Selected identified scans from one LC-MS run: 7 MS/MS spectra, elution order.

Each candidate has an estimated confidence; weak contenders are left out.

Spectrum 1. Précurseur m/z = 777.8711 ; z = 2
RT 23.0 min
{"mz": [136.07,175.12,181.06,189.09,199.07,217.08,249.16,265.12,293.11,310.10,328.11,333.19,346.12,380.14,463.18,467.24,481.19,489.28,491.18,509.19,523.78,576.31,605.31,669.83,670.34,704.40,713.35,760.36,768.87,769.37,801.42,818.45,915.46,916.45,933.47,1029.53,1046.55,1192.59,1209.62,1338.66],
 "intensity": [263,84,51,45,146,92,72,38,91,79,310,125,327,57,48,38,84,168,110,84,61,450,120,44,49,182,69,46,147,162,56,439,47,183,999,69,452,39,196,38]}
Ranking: {"ESEYIDNKSGVSAR": "confident"}
Assigned peaks:
ion	m/z
y1	175.12
y3	333.19
y5	489.28
y6	576.31
y7	704.40
y8	818.45
y9	933.47
y9 2+	467.24
y10	1046.55
y10 2+	523.78
y11	1209.62
y11 2+	605.31
y12	1338.66
y12 2+	669.83
y13 2+	713.35
b2	217.08
b3	346.12
b4	509.19
y8-NH3	801.42
y9-H2O	915.46
y9-NH3	916.45
y10-NH3	1029.53
y11-NH3	1192.59
b2-H2O	199.07
b3-H2O	328.11
b4-H2O	491.18
a2	189.09
a4	481.19
prec-H2O 2+	768.87
EY-CO internal	265.12
EY internal	293.11
SEY internal	380.14
imm(Y)	136.07
y12 2+ isotope	670.34
prec-H2O 2+ isotope	769.37

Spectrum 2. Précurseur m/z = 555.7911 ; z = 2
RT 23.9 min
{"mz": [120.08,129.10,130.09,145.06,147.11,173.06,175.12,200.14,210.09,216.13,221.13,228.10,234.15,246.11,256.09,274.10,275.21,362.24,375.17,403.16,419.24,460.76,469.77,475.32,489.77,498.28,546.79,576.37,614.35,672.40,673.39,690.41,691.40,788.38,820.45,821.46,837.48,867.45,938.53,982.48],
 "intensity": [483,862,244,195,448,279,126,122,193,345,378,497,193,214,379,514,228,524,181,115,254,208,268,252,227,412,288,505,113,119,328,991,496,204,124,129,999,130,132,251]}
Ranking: {"DGTFNTLSKK": "confident"}
Assigned peaks:
ion	m/z
y1	147.11
y2	275.21
y3	362.24
y4	475.32
y5	576.37
y6	690.41
y7	837.48
y7 2+	419.24
y8	938.53
y8 2+	469.77
y9 2+	498.28
b2	173.06
b3	274.10
y1-H2O	129.10
y1-NH3	130.09
y6-H2O	672.40
y6-NH3	673.39
y7-NH3	820.45
y8-H2O 2+	460.76
b3-H2O	256.09
b4-H2O	403.16
a2	145.06
a3	246.11
prec-H2O 2+	546.79
SK internal	216.13
imm(F)	120.08

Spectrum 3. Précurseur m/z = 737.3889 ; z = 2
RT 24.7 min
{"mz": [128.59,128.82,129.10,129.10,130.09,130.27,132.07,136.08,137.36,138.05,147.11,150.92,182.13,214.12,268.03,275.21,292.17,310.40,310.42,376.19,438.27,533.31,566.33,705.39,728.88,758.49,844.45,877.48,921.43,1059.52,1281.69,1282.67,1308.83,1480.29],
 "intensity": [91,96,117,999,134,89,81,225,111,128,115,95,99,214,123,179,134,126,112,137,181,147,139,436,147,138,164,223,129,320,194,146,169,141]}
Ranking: {"KAGLYM(ox)IDQYKK": "fairly confident"}
Assigned peaks:
ion	m/z
y1	147.11
y2	275.21
y3	438.27
y4	566.33
b5	533.31
y1-H2O	129.10
y1-NH3	130.09
y7-CH4SO	877.48
y11-CH4SO	1281.69
b2-H2O	182.13
prec-CH4SO 2+	705.39
prec-NH3 2+	728.88
imm(Y)	136.08

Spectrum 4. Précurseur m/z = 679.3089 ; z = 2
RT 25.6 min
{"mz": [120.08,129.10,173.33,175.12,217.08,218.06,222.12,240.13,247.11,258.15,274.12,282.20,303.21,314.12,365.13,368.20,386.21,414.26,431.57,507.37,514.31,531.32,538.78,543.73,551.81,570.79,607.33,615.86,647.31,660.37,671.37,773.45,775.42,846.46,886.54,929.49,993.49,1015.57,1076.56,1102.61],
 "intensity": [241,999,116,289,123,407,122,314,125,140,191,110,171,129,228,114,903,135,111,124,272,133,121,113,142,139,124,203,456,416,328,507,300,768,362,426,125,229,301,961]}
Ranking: {"GC(cam)FM(ox)ANFKPNR": "confident"}
Assigned peaks:
ion	m/z
y1	175.12
y3	386.21
y4	514.31
y6	775.42
y7	846.46
y8	993.49
y9 2+	570.79
b2	218.06
b3	365.13
y3-H2O	368.20
y8-CH4SO	929.49
y9-CH4SO	1076.56
y9-CH4SO 2+	538.78
prec-CH4SO 2+	647.31
imm(F)	120.08

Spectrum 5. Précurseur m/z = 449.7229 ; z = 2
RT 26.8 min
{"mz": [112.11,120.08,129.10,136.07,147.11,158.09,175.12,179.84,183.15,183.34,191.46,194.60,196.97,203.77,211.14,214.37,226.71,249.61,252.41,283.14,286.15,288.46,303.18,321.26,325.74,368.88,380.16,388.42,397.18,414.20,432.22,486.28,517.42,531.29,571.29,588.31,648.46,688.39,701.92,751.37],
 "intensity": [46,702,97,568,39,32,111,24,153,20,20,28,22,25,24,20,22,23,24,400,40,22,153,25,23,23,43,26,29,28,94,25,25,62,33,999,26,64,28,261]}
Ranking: {"FYGVEQR": "confident"}
Assigned peaks:
ion	m/z
y1	175.12
y2	303.18
y3	432.22
y4	531.29
y5	588.31
y6	751.37
y1-NH3	158.09
y2-NH3	286.15
y3-H2O	414.20
y5-NH3	571.29
a2	283.14
imm(F)	120.08
imm(Y)	136.07

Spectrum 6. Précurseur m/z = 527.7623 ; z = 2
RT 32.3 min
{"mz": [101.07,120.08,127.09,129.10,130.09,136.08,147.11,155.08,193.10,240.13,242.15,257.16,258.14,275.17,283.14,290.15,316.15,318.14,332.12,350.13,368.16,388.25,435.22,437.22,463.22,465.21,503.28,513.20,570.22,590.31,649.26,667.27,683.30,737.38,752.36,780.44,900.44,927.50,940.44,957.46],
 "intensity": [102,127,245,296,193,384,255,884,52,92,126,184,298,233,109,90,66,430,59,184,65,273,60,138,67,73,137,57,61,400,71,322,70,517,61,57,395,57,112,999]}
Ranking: {"YGSPDFIQK": "fairly confident"}
Assigned peaks:
ion	m/z
y1	147.11
y2	275.17
y3	388.25
b6	667.27
y1-H2O	129.10
y1-NH3	130.09
y2-H2O	257.16
y2-NH3	258.14
b6-H2O	649.26
a2	193.10
imm(Q)	101.07
imm(F)	120.08
imm(Y)	136.08

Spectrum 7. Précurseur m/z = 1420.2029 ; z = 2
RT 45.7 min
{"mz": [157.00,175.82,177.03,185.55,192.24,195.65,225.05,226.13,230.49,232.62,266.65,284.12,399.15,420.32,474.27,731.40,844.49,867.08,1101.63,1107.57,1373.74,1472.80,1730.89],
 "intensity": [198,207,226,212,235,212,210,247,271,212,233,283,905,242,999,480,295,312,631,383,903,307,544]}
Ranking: {"NIPDADPESGLGSNVGSQGLSIGSLPTTR": "fairly confident"}
Assigned peaks:
ion	m/z
y4	474.27
y7	731.40
y8	844.49
y11	1101.63
y14	1373.74
y15	1472.80
y18	1730.89
y23 2+	1107.57
PDA internal	284.12
PDAD internal	399.15

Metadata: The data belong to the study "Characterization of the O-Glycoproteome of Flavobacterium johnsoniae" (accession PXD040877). The biological source of the sample is Flavobacterium johnsoniae UW101. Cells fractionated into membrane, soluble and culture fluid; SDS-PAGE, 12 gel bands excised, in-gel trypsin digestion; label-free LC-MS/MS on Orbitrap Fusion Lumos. The sample: strain: UW101; extract: SDS-PAGE gel bands, trypsin digest. Digestion of the proteins employed trypsin. The measurements were made on Orbitrap Fusion Lumos.